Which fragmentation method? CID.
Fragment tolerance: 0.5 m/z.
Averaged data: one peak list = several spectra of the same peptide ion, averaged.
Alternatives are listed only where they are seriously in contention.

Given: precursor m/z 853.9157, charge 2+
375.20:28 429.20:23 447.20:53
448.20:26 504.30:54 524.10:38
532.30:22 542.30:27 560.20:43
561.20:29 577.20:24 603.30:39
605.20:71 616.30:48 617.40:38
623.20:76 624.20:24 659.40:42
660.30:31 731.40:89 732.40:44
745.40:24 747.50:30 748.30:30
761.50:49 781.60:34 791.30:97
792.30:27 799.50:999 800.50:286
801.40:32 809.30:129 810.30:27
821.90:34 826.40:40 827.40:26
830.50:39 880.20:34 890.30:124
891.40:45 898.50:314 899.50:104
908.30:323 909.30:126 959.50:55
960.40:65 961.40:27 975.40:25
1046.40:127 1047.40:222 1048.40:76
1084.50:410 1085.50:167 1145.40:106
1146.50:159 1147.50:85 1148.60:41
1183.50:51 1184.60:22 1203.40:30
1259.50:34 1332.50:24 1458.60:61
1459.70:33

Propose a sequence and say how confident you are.
1. TM[Oxidation]C[Carbamidomethyl]DVWVPVVESLR (99%)

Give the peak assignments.
375.20,y3
504.30,y4
524.10,b4
603.30,y5
605.20,b5-H2O
623.20,b5
624.20,b5 13C
791.30,b6-H2O
792.30,b6-H2O 13C
799.50,y7
800.50,y7 13C
809.30,b6
810.30,b6 13C
890.30,b7-H2O
891.40,b7-H2O 13C
898.50,y8
899.50,y8 13C
908.30,b7
909.30,b7 13C
1084.50,y9
1085.50,y9 13C
1203.40,b10
1332.50,b11

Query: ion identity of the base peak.
You are looking at y7 at m/z 799.50, which corresponds to the last 7 residues (PVVESLR), charge 1+.

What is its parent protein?
PEP-dependent dihydroxyacetone kinase, ADP-binding subunit DhaL (dhaL, P76014), residues 129 to 142.

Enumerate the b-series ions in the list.
b4, b5, b6, b7, b10 and b11.